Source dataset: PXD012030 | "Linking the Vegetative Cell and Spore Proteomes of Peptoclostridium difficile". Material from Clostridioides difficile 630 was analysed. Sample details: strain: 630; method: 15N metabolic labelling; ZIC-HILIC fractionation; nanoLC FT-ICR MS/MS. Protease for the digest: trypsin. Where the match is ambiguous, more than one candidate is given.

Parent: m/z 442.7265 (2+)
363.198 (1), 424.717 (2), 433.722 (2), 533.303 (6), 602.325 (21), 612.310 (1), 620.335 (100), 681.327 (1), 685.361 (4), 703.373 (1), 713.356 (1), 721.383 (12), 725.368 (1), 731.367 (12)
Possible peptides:
- YTSGITSR	confident
Modified residues: none
Matched intensity: 86%
Backbone bonds with an ion: 4 of 7
Observed mass: 883.438 Da
Identified fragments:
363.20 y3
433.72 precursor-H2O²⁺
533.30 y5
602.33 y6-H2O
620.34 y6
703.37 y7-H2O
721.38 y7